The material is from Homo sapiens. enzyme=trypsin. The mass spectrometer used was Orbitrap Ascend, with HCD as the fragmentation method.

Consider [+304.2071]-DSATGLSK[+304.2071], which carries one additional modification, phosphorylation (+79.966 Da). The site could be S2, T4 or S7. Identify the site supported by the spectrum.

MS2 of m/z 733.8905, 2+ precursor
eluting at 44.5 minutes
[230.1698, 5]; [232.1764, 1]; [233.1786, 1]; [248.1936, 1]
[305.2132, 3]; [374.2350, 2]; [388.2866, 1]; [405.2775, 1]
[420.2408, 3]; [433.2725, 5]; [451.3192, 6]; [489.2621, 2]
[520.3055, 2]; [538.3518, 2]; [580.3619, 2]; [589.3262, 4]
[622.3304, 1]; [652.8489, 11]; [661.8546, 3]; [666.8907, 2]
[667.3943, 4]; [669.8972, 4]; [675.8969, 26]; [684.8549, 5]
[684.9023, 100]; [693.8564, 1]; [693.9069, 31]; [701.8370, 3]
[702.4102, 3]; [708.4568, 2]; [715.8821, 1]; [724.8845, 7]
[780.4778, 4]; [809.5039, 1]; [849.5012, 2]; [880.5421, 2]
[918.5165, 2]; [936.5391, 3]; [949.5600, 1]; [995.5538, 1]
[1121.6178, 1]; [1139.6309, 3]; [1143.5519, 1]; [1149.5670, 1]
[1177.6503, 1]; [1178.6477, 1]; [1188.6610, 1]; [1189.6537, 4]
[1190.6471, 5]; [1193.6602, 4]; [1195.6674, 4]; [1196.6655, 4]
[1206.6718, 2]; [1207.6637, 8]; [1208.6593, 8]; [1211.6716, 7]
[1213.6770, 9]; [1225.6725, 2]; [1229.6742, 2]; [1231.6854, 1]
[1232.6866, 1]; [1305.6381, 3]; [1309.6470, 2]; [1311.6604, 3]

The site of modification is S2; the peptide is [+304.2071]-DS[+79.9663]ATGLSK[+304.2071]. The modification must be on S2, not on T4, to fit y(5) at 809.5039 and y(6) at 880.5421. y(2) at 538.3518, y(4) at 708.4568 and y(6) at 880.5421 will fit S2 but will not fit S7.

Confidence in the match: 95%
Marked peaks: y(1) at 451.3192, y(2) at 538.3518, y(4) at 708.4568, y(5) at 809.5039, y(6) at 880.5421, b(1) at 420.2408, y(7)-H3PO4 at 949.5600, b(2)-H3PO4 at 489.2621, parent-H3PO4^2+ at 684.9023, parent-H2O^2+ at 724.8845, whole tag at 305.2132